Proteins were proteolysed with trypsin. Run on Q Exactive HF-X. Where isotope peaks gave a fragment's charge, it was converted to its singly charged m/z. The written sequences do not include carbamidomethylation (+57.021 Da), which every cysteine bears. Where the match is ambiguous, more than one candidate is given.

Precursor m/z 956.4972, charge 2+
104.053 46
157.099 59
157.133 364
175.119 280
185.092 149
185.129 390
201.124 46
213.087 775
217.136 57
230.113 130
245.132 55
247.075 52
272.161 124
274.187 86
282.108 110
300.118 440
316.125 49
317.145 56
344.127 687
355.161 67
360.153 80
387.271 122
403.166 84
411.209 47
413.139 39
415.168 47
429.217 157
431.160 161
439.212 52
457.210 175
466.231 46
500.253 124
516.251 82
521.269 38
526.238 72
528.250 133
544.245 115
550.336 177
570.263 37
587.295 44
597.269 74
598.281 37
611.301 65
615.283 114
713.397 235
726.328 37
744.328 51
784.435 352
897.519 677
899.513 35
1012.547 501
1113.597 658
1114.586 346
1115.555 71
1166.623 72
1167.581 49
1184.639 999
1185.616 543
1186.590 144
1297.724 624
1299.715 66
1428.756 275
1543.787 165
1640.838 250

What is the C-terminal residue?
Arginine (R)

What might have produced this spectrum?
ALSPDMLATDLAYYLVR, 0.99

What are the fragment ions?
104.05 → immonium M
157.10 → internal-SP-CO
157.13 → a2
175.12 → y1
185.09 → internal-SP
185.13 → b2
201.12 → internal-LS
213.09 → internal-PD
217.14 → internal-ML-CO
245.13 → internal-ML
247.08 → internal-DM
272.16 → b3
274.19 → y2
282.11 → internal-SPD-H2O
300.12 → internal-SPD
344.13 → internal-PDM
387.27 → y3
431.16 → internal-SPDM
457.21 → internal-PDML
466.23 → b5-H2O
528.25 → internal-PDMLA
550.34 → y4
597.27 → b6-H2O
615.28 → b6
713.40 → y5
784.44 → y6
897.52 → y7
1012.55 → y8
1113.60 → y9
1166.62 → y10-H2O
1184.64 → y10
1297.72 → y11
1428.76 → y12
1543.79 → y13
1640.84 → y14

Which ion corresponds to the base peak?
m/z 1184.639 is identified as y10, representing the last 10 residues (ATDLAYYLVR), charge 1+.

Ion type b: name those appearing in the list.
b2, b3 and b6.

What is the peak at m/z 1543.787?
m/z 1543.787: y13, the last 13 residues (DMLATDLAYYLVR), charge 1+.